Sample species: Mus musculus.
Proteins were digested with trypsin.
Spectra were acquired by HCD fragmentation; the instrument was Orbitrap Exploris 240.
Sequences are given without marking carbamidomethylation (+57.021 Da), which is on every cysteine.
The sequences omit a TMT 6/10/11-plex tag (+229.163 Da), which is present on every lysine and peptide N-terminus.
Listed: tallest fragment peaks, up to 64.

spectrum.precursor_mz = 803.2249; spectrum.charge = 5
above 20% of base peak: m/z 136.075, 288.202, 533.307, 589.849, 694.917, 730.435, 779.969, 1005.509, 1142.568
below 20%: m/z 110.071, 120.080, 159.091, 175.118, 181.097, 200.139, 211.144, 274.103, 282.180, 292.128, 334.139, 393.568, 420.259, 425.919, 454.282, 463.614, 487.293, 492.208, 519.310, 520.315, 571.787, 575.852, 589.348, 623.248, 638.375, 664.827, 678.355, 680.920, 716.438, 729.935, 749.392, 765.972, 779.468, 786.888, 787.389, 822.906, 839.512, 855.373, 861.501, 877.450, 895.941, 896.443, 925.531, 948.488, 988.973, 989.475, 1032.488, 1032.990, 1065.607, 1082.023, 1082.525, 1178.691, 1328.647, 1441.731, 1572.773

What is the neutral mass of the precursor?
Neutral mass: 4011.088 Da; formula: (m/z − 1.00728) × 5.

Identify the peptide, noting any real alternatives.
1. DKHPELPLAVYQVSGEFAMLWHGAQAGAFDLR (confidence 0.99)

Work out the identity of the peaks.
- imm. H, 110.071
- imm. F, 120.080
- imm. Y, 136.075
- imm. W, 159.091
- y1+, 175.118
- internal-LP, 211.144
- internal-SGE, 274.103
- internal-PLA, 282.180
- y2+, 288.202
- internal-YQ, 292.128
- internal-GEF, 334.139
- b6+++, 393.568
- b3++, 420.259
- b7+++, 425.919
- b8+++, 463.614
- b9+++, 487.293
- b10+++, 520.315
- b5++, 533.307
- y11++, 571.787
- b6++, 589.849
- b7++, 638.375
- y12++, 664.827
- y6+, 678.355
- b8++, 694.917
- b9++, 730.435
- y7+, 749.392
- b10++, 779.969
- y14++, 786.888
- y14++ isotope, 787.389
- b3+, 839.512
- b11++, 861.501
- y8+, 877.450
- y16++, 895.941
- y16++ isotope, 896.443
- b12++, 925.531
- y9+, 948.488
- y18++, 988.973
- y18++ isotope, 989.475
- y10+, 1005.509
- y19++, 1032.488
- y19++ isotope, 1032.990
- b5+, 1065.607
- y20++, 1082.023
- y20++ isotope, 1082.525
- y11+, 1142.568
- b6+, 1178.691
- y12+, 1328.647
- y13+, 1441.731
- y14+, 1572.773